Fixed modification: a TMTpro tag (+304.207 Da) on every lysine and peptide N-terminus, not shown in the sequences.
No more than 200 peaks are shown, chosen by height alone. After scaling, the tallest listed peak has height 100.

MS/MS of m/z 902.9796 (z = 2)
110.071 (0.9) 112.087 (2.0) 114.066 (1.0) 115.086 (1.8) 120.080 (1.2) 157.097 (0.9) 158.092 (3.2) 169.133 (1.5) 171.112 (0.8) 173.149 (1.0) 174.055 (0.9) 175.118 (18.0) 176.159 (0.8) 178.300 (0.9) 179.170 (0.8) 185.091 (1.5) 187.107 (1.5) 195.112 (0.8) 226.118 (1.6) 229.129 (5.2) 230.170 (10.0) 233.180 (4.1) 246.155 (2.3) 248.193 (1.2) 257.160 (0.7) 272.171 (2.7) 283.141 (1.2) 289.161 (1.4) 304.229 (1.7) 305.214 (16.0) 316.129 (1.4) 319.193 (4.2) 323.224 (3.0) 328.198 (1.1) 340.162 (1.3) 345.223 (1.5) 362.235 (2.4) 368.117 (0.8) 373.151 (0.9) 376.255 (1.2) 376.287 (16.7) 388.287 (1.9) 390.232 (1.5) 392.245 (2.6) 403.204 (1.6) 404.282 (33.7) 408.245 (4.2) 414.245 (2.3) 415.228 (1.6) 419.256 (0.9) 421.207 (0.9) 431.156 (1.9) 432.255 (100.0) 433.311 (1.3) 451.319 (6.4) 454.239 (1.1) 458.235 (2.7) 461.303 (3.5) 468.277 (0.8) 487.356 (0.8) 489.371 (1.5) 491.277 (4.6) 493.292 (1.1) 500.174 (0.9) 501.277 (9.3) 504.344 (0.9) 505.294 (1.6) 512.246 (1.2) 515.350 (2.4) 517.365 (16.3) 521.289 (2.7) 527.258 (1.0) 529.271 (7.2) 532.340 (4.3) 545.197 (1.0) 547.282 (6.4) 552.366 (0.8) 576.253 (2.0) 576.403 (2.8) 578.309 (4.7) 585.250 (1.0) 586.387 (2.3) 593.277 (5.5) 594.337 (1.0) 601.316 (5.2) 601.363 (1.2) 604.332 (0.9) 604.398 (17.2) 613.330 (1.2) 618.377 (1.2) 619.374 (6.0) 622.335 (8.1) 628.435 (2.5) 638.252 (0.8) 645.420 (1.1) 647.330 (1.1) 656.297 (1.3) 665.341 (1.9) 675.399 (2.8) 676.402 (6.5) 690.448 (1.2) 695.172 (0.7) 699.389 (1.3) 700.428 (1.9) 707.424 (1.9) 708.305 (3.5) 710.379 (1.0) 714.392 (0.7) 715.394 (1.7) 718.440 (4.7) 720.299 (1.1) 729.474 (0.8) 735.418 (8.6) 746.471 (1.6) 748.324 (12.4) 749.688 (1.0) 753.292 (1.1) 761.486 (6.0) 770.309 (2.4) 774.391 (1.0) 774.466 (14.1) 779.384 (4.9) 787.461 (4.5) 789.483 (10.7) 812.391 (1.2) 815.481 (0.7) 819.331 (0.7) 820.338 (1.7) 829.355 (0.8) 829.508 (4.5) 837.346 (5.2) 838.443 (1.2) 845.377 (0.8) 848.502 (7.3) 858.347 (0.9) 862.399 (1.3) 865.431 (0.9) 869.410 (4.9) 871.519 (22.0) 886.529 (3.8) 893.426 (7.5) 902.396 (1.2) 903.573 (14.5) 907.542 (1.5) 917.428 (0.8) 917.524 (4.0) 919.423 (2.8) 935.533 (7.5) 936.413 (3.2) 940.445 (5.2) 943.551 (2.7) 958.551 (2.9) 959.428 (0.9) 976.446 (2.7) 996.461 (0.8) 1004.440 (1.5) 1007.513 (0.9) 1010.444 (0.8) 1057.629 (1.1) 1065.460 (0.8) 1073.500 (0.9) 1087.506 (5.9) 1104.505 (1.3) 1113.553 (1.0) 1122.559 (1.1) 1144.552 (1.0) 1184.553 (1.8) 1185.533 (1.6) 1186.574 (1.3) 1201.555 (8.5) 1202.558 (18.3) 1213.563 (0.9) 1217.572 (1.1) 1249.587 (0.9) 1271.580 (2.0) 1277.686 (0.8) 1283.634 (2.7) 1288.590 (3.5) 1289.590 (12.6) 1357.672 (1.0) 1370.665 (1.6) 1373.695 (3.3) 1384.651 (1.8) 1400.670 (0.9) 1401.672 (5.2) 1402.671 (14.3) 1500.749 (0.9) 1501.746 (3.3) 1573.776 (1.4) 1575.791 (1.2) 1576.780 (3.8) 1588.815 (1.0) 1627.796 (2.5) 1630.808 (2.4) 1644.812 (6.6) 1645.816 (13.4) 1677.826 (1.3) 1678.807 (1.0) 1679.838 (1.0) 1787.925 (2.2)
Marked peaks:
* 175.118 = y1+
* 246.155 = y2+
* 345.223 = y3+
* 432.255 = y4+
* 547.282 = y5+
* 862.399 = y7+
* 919.423 = y8+
* 976.446 = y9+
* 1104.505 = y10+
* 1201.555 = y11+
* 1288.590 = y12+
* 1401.672 = y13+
* 404.282 = b1+
* 517.365 = b2+
* 604.398 = b3+
* 829.508 = b5+
* 886.529 = b6+
* 943.551 = b7+
* 1373.695 = b10+
* 158.092 = y1-NH3+
* 229.129 = y2-NH3+
* 328.198 = y3-NH3+
* 414.245 = y4-H2O+
* 415.228 = y4-NH3+
* 529.271 = y5-H2O+
* 748.324 = y6-NH3+
* 845.377 = y7-NH3+
* 959.428 = y9-NH3+
* 1384.651 = y13-NH3+
* 586.387 = b3-H2O+
* 376.287 = a1+
* 489.371 = a2+
* 576.403 = a3+
* 157.097 = int. SP-CO
* 171.112 = int. VA
* 185.091 = int. SP
* 187.107 = int. SV
* 226.118 = int. PQ
* 283.141 = int. PQG
* 316.129 = int. PW[Dioxidation]
* 340.162 = int. PQGG
* 373.151 = int. GPW[Dioxidation]
* 431.156 = int. PW[Dioxidation]D
* 112.087 = imm R-NH3
* 305.214 = whole tag
Proposed sequence: VLSPQGGPW[Dioxidation]DSVAR, 90%
Theoretical neutral mass: 1803.9440 Da
Backbone bonds with an ion: 12 of 13
Observed mass: 1803.945 Da
Order not fixed by the main ion series: P8-W9

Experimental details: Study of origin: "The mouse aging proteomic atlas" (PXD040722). Source species: Mus musculus. Recorded for this sample: strain: C57BL/6J; genotype: wild type; mixed in run: ages 6, 15, 24 and 30 months. Protease: trypsin. The data come from Orbitrap Fusion Lumos.